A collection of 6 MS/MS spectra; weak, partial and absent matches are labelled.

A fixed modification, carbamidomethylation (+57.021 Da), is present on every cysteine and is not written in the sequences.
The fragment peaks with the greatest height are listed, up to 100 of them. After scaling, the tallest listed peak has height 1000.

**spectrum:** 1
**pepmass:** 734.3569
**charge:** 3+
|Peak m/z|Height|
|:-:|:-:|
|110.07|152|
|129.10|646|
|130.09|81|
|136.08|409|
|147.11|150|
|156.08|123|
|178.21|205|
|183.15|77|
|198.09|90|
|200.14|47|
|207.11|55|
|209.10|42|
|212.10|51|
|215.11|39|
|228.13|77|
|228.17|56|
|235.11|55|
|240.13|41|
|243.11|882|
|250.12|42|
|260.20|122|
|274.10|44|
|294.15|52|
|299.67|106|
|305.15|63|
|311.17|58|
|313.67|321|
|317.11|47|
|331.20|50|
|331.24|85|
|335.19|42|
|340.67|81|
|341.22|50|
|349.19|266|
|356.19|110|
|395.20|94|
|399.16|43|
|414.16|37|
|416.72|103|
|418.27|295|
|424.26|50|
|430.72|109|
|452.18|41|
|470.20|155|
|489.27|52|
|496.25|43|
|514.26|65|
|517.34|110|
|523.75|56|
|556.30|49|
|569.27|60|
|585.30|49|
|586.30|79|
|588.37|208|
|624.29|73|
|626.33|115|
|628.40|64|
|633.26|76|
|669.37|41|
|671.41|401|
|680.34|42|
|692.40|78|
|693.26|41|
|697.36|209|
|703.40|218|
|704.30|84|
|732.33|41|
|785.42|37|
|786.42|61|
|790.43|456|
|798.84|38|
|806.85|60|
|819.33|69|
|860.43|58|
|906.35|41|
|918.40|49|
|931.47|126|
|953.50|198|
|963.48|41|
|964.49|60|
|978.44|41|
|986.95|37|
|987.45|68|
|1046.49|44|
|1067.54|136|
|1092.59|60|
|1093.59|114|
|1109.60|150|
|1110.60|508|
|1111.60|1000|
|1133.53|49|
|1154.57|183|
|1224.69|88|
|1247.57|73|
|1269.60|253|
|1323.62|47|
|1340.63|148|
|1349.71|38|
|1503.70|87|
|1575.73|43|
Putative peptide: KVSSSHAYAN[Deamidated]SNYSDAVSALK at M+1
How sure: secure
Bond coverage: 17 of 20 | Residues whose order the peaks leave open: K1-V2
Labelled peaks: {"110.07": "imm H", "129.10": "y(1)-H2O", "130.09": "y(1)-NH3", "136.08": "imm Y", "147.11": "y(1)", "207.11": "internal-AY-CO", "209.10": "internal-HA", "228.17": "b(2)", "235.11": "internal-AY", "260.20": "y(2)", "274.10": "internal-AN[Deamidated]S", "305.15": "b(6)-NH3(2+)", "313.67": "b(6)(2+)", "317.11": "internal-N[Deamidated]SN", "331.24": "y(3)", "340.67": "b(7)-NH3(2+)", "349.19": "b(7)(2+)", "399.16": "internal-SSSH", "418.27": "y(4)", "430.72": "b(8)(2+)", "452.18": "internal-SNYS", "489.27": "b(5)", "517.34": "y(5)", "523.75": "b(10)(2+)", "588.37": "y(6)", "624.29": "b(12)(2+)", "626.33": "b(6)", "669.37": "a(7)", "680.34": "b(7)-NH3", "697.36": "b(7)", "703.40": "y(7)", "790.43": "y(8)", "806.85": "b(15)(2+)", "860.43": "b(8)", "931.47": "b(9)", "953.50": "y(9)", "978.44": "y(19)-NH3(2+)", "986.95": "y(19)(2+)", "987.45": "y(19)(2+)+i", "1046.49": "b(10)", "1067.54": "y(10)", "1133.53": "b(11)", "1154.57": "y(11)", "1247.57": "b(12)", "1269.60": "y(12)", "1323.62": "y(13)-NH3", "1340.63": "y(13)", "1503.70": "y(14)"}

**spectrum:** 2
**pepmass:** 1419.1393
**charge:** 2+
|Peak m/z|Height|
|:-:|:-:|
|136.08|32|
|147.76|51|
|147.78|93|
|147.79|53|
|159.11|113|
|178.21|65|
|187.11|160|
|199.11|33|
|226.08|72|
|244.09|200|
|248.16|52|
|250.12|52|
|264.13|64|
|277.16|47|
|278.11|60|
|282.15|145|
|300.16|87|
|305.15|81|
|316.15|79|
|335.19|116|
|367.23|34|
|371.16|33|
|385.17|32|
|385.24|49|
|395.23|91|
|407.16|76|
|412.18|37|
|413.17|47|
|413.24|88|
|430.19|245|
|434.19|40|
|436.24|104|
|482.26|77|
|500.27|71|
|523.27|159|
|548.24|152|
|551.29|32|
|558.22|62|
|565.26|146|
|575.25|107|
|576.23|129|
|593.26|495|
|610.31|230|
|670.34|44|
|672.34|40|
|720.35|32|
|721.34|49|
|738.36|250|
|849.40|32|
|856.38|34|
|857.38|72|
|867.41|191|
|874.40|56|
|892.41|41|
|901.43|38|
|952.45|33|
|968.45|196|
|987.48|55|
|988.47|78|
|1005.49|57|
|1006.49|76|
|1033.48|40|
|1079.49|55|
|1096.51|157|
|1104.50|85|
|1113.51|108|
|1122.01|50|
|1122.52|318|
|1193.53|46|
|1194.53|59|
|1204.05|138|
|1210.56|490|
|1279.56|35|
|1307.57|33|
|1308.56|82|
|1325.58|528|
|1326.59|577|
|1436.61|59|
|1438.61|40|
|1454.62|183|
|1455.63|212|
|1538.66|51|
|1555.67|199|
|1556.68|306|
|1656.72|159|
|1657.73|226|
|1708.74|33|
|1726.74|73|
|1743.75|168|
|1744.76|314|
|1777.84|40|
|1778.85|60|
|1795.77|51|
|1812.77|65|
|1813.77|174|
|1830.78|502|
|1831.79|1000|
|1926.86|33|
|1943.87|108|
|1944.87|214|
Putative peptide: SVENYPTTISSTTEN[Deamidated]NQTEQSSTSTK at M+2
How sure: probable
Bond coverage: 21 of 25 | Residues whose order the peaks leave open: S1-V2, P6-T8, T25-K26
Labelled peaks: {"136.08": "imm Y", "159.11": "a(2)", "187.11": "b(2)", "199.11": "internal-PT", "226.08": "internal-EN-H2O", "244.09": "internal-EN", "248.16": "y(2)", "250.12": "internal-NY-CO", "278.11": "internal-NY", "282.15": "internal-PTT-H2O", "300.16": "internal-PTT", "316.15": "b(3)", "335.19": "y(3)", "407.16": "internal-ENY", "412.18": "b(4)-H2O", "413.17": "b(4)-NH3", "413.24": "internal-PTTI", "430.19": "b(4)", "436.24": "y(4)", "500.27": "internal-PTTIS", "523.27": "y(5)", "565.26": "a(5)", "575.25": "b(5)-H2O", "576.23": "b(5)-NH3", "593.26": "b(5)", "610.31": "y(6)", "720.35": "y(7)-H2O", "721.34": "y(7)-NH3", "738.36": "y(7)", "849.40": "y(8)-H2O", "867.41": "y(8)", "874.40": "b(8)-H2O", "892.41": "b(8)", "968.45": "y(9)", "987.48": "b(9)-H2O", "988.47": "b(9)-H2O+i", "1005.49": "b(9)", "1006.49": "b(9)+i", "1079.49": "y(10)-NH3", "1096.51": "y(10)", "1122.01": "y(21)(2+)", "1122.52": "y(21)(2+)+i", "1193.53": "y(11)-NH3", "1194.53": "y(22)-H2O(2+)", "1210.56": "y(11)", "1307.57": "y(12)-H2O", "1308.56": "y(12)-NH3", "1325.58": "y(12)", "1326.59": "y(12)+i", "1436.61": "y(13)-H2O", "1454.62": "y(13)", "1455.63": "y(13)+i", "1538.66": "y(14)-NH3", "1555.67": "y(14)", "1556.68": "y(14)+i", "1656.72": "y(15)", "1657.73": "y(15)+i", "1726.74": "y(16)-NH3", "1743.75": "y(16)", "1744.76": "y(16)+i", "1812.77": "y(17)-H2O", "1813.77": "y(17)-NH3", "1830.78": "y(17)", "1831.79": "y(17)+i", "1926.86": "y(18)-NH3", "1943.87": "y(18)", "1944.87": "y(18)+i"}

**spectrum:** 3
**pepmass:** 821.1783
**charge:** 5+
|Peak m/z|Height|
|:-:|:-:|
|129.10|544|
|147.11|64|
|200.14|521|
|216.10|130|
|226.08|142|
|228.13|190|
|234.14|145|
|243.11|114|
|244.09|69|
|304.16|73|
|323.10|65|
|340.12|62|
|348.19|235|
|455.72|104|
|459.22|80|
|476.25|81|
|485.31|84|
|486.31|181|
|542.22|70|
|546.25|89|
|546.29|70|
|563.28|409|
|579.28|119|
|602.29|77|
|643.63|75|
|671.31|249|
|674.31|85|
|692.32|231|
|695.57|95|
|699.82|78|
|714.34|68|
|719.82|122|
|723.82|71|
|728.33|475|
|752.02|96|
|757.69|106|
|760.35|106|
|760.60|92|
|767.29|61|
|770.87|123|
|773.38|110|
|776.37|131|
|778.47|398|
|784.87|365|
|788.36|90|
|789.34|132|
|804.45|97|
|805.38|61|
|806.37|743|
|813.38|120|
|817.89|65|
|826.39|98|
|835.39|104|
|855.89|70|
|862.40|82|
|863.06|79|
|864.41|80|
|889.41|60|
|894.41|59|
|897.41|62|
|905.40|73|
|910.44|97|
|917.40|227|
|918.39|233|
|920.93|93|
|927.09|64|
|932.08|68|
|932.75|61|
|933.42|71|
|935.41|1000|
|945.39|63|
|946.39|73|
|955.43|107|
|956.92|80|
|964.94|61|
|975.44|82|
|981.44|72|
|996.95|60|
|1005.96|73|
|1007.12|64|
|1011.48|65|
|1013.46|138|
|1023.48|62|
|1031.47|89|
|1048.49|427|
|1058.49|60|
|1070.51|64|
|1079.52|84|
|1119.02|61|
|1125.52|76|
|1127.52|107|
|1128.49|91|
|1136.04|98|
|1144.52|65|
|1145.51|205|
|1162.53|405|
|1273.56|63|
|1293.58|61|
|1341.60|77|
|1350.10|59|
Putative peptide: NLKN[Deamidated]TSNHTNSENLTGNSTKNPSENNQNLENESQNSK
How sure: uncertain
Other possibilities: NLKNTSN[Deamidated]HTNSENLTGNSTKNPSENNQNLENESQNSK (uncertain); N[Deamidated]LKNTSNHTNSENLTGNSTKNPSENNQNLENESQNSK (outside chance)
The doubt is over which residue is modified.
Labelled peaks, assuming the first: {"129.10": "y(1)-H2O", "147.11": "y(1)", "200.14": "a(2)", "216.10": "internal-TN", "226.08": "internal-EN-H2O", "228.13": "b(2)", "234.14": "y(2)", "243.11": "internal-NQ", "244.09": "internal-EN", "348.19": "y(3)", "455.72": "b(8)(2+)", "459.22": "y(4)-NH3", "476.25": "y(4)", "542.22": "internal-PSENN", "546.25": "y(5)-NH3", "563.28": "y(5)", "671.31": "b(12)(2+)", "674.31": "y(6)-H2O", "692.32": "y(6)", "719.82": "b(13)-NH3(2+)", "728.33": "b(13)(2+)", "757.69": "b(21)(3+)", "773.38": "b(7)", "784.87": "b(14)(2+)", "788.36": "y(7)-H2O", "789.34": "y(7)-NH3", "806.37": "y(7)", "826.39": "b(15)-H2O(2+)", "835.39": "b(15)(2+)", "910.44": "b(8)", "917.40": "y(8)-H2O", "918.39": "y(8)-H2O+i", "920.93": "b(17)(2+)", "935.41": "y(8)", "955.43": "b(18)-H2O(2+)", "1005.96": "b(19)-H2O(2+)", "1011.48": "b(9)", "1031.47": "y(9)-NH3", "1048.49": "y(9)", "1070.51": "b(20)-NH3(2+)", "1125.52": "b(10)", "1127.52": "b(21)-NH3(2+)", "1136.04": "b(21)(2+)", "1144.52": "y(10)-H2O", "1145.51": "y(10)-NH3", "1162.53": "y(10)", "1273.56": "y(11)-NH3", "1341.60": "b(12)"}

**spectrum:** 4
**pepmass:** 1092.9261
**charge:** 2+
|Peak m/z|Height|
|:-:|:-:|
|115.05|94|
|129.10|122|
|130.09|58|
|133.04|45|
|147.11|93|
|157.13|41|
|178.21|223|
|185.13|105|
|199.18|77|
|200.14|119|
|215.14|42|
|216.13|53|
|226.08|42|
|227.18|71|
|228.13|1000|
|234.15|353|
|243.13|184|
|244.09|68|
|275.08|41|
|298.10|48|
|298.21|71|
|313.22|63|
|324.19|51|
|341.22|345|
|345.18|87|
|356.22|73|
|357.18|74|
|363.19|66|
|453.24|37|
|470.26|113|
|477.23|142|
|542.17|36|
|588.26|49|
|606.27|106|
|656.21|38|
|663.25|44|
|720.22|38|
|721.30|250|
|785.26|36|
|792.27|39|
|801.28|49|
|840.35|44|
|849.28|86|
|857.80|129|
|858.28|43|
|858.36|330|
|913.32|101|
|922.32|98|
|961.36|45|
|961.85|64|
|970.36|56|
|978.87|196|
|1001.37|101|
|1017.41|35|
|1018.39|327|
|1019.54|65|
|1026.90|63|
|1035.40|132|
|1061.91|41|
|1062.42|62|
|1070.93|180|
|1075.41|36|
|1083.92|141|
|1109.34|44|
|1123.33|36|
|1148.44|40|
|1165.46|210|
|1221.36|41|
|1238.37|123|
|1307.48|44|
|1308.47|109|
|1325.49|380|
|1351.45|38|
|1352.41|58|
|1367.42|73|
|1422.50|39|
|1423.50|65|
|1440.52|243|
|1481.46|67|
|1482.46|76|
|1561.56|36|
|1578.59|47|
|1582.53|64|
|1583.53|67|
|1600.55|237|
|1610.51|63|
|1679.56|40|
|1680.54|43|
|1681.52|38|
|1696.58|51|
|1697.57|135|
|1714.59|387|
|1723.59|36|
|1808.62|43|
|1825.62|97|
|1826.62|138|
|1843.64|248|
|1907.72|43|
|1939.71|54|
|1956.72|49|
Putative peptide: [Acetyl]-ALLENCDCFCHDENESK at M+2
How sure: secure
Bond coverage: 16 of 16 | Residues whose order the peaks leave open: none
Labelled peaks: {"129.10": "y(1)-H2O", "130.09": "y(1)-NH3", "133.04": "imm C(cam)", "147.11": "y(1)", "199.18": "internal-LL-CO", "215.14": "internal-LE-CO", "216.13": "y(2)-H2O", "226.08": "internal-EN-H2O", "227.18": "internal-LL", "234.15": "y(2)", "243.13": "internal-LE", "244.09": "internal-EN", "275.08": "internal-NC", "298.10": "internal-CH", "345.18": "y(3)-H2O", "356.22": "internal-LLE", "357.18": "internal-LEN", "363.19": "y(3)", "470.26": "internal-LLEN", "477.23": "y(4)", "542.17": "internal-CHDE", "588.26": "y(5)-H2O", "606.27": "y(5)", "663.25": "y(10)(2+)", "721.30": "y(6)", "792.27": "y(12)-NH3(2+)", "849.28": "y(13)-NH3(2+)", "857.80": "y(13)(2+)", "858.36": "b(7)", "913.32": "y(14)-H2O(2+)", "922.32": "y(14)(2+)", "970.36": "y(15)-NH3(2+)", "978.87": "y(15)(2+)", "1001.37": "b(8)-NH3", "1018.39": "b(8)", "1026.90": "y(16)-NH3(2+)", "1035.40": "y(16)(2+)", "1148.44": "b(9)-NH3", "1165.46": "b(9)", "1307.48": "b(10)-H2O", "1308.47": "b(10)-NH3", "1325.49": "b(10)", "1422.50": "y(11)-H2O", "1423.50": "y(11)-NH3", "1440.52": "y(11)", "1582.53": "y(12)-H2O", "1583.53": "y(12)-NH3", "1600.55": "y(12)", "1696.58": "y(13)-H2O", "1697.57": "y(13)-NH3", "1714.59": "y(13)", "1825.62": "y(14)-H2O", "1826.62": "y(14)-NH3", "1843.64": "y(14)", "1939.71": "y(15)-NH3", "1956.72": "y(15)"}

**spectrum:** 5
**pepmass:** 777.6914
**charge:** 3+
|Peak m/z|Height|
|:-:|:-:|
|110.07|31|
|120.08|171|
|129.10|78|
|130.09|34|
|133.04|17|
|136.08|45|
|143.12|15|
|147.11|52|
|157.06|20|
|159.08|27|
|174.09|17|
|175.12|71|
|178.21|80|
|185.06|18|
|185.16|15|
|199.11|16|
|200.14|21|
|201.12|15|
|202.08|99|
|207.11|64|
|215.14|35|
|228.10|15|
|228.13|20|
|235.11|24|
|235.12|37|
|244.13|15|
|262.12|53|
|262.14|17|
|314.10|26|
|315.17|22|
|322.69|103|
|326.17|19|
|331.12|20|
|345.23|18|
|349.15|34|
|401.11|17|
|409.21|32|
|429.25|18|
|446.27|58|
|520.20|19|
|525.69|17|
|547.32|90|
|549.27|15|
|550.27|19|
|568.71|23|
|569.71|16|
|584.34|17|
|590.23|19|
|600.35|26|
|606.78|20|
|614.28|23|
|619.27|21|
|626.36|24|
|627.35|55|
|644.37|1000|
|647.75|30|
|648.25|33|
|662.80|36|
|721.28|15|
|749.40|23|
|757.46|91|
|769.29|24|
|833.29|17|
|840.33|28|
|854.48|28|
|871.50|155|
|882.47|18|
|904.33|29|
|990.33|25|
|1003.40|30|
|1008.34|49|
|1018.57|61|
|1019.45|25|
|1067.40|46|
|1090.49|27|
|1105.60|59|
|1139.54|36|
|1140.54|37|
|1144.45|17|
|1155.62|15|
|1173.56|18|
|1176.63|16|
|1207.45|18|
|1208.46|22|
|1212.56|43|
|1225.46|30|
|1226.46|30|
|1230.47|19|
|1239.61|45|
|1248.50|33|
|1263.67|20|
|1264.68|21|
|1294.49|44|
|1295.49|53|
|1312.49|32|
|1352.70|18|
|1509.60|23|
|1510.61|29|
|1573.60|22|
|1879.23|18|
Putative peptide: SNEM[Oxidation]M[Oxidation]AHAYSASFNIPTTGLR at M+1
How sure: secure
Bond coverage: 15 of 20 | Residues whose order the peaks leave open: S1-N2, M4-H7, G19-L20
Labelled peaks: {"110.07": "imm H", "120.08": "imm F", "136.08": "imm Y", "159.08": "internal-SA", "174.09": "a(2)", "175.12": "y(1)", "185.06": "b(2)-NH3", "199.11": "internal-PT", "200.14": "internal-NI-CO", "202.08": "b(2)", "207.11": "internal-AY-CO", "228.13": "internal-NI", "235.11": "internal-AY", "262.12": "internal-FN", "314.10": "b(3)-NH3", "322.69": "y(6)(2+)", "331.12": "b(3)", "345.23": "y(3)", "349.15": "internal-SFN", "429.25": "y(4)-NH3", "446.27": "y(4)", "525.69": "b(9)-NH3(2+)", "547.32": "y(5)", "568.71": "b(10)-H2O(2+)", "626.36": "y(6)-H2O", "627.35": "y(6)-NH3", "644.37": "y(6)", "647.75": "b(12)-H2O(2+)", "648.25": "b(12)-H2O(2+)+i", "721.28": "b(13)-H2O(2+)", "749.40": "y(14)(2+)", "757.46": "y(7)", "769.29": "b(7)-CH4SO", "833.29": "b(7)", "840.33": "b(8)-CH4SO", "854.48": "y(8)-NH3", "871.50": "y(8)", "904.33": "b(8)", "1003.40": "b(9)-CH4SO", "1018.57": "y(9)", "1067.40": "b(9)", "1105.60": "y(10)", "1176.63": "y(11)", "1207.45": "b(11)-H2O", "1208.46": "b(11)-H2O+i", "1225.46": "b(11)", "1226.46": "b(11)+i", "1248.50": "b(12)-CH4SO", "1263.67": "y(12)", "1264.68": "y(12)+i", "1294.49": "b(12)-H2O", "1295.49": "b(12)-H2O+i", "1312.49": "b(12)", "1509.60": "b(14)-CH4SO", "1510.61": "b(14)-CH4SO+i", "1573.60": "b(14)"}

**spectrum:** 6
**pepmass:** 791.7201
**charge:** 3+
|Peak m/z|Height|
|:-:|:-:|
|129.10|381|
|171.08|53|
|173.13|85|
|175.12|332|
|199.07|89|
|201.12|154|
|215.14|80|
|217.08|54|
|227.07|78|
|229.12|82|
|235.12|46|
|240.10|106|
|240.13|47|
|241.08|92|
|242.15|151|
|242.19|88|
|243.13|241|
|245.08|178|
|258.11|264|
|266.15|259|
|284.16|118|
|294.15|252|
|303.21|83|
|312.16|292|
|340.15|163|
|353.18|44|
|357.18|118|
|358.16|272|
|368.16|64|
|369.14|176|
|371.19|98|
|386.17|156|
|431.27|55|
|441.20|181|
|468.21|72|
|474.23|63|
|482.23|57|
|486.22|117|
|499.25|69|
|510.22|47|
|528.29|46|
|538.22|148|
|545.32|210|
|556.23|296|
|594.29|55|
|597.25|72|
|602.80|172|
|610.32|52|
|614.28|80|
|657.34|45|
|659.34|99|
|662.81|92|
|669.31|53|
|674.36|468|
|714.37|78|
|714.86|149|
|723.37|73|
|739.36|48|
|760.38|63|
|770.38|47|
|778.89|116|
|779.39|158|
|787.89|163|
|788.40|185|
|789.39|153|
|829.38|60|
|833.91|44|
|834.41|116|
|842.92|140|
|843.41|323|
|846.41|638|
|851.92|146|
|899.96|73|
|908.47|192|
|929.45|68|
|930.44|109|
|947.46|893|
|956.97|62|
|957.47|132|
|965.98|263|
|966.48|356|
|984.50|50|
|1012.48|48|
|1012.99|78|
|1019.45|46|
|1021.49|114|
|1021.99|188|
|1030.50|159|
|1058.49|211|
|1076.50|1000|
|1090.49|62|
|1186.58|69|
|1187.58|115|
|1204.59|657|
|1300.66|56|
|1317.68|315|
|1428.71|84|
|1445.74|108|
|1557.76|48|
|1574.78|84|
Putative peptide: [Glu->pyro-Glu]-ESLEDLQEQLKETGDENQKR at M+2
How sure: secure
Bond coverage: 18 of 19 | Residues whose order the peaks leave open: E1-S2
Labelled peaks: {"171.08": "a(2)", "173.13": "internal-SL-CO", "175.12": "y(1)", "199.07": "b(2)", "201.12": "internal-SL", "215.14": "internal-LE-CO", "217.08": "internal-ED-CO", "227.07": "internal-ED-H2O", "229.12": "internal-DL", "240.10": "internal-QE-H2O", "242.15": "internal-LQ", "242.19": "internal-LK", "243.13": "internal-LE", "245.08": "internal-ED", "258.11": "internal-QE", "284.16": "a(3)", "294.15": "b(3)-H2O", "303.21": "y(2)", "312.16": "b(3)", "340.15": "internal-LED-H2O", "353.18": "internal-LQE-H2O", "357.18": "internal-DLQ", "358.16": "internal-LED", "368.16": "internal-QEQ-H2O", "371.19": "internal-LQE", "386.17": "internal-QEQ", "431.27": "y(3)", "441.20": "b(4)", "474.23": "y(8)(2+)", "486.22": "internal-EDLQ", "499.25": "internal-LQEQ", "528.29": "y(4)-NH3", "538.22": "b(5)-H2O", "545.32": "y(4)", "556.23": "b(5)", "594.29": "y(10)-NH3(2+)", "602.80": "y(10)(2+)", "657.34": "y(5)-NH3", "659.34": "y(11)(2+)", "669.31": "b(6)", "674.36": "y(5)", "714.37": "y(12)-H2O(2+)", "714.86": "y(12)-NH3(2+)", "723.37": "y(12)(2+)", "778.89": "y(13)-H2O(2+)", "779.39": "y(13)-H2O(2+)+i", "787.89": "y(13)(2+)", "788.40": "y(13)(2+)+i", "789.39": "y(6)", "829.38": "y(7)-NH3", "842.92": "y(14)-H2O(2+)", "843.41": "y(14)-NH3(2+)", "846.41": "y(7)", "851.92": "y(14)(2+)", "899.96": "y(15)-NH3(2+)", "908.47": "y(15)(2+)", "929.45": "y(8)-H2O", "930.44": "y(8)-NH3", "947.46": "y(8)", "956.97": "y(16)-H2O(2+)", "957.47": "y(16)-NH3(2+)", "965.98": "y(16)(2+)", "966.48": "y(16)(2+)+i", "1021.49": "y(17)-H2O(2+)", "1021.99": "y(17)-NH3(2+)", "1030.50": "y(17)(2+)", "1058.49": "y(9)-H2O", "1076.50": "y(9)", "1186.58": "y(10)-H2O", "1187.58": "y(10)-NH3", "1204.59": "y(10)", "1300.66": "y(11)-NH3", "1317.68": "y(11)", "1428.71": "y(12)-NH3", "1445.74": "y(12)", "1557.76": "y(13)-NH3", "1574.78": "y(13)"}

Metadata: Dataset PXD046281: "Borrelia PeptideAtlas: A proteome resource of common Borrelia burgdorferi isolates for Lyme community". Sample species: Borreliella burgdorferi. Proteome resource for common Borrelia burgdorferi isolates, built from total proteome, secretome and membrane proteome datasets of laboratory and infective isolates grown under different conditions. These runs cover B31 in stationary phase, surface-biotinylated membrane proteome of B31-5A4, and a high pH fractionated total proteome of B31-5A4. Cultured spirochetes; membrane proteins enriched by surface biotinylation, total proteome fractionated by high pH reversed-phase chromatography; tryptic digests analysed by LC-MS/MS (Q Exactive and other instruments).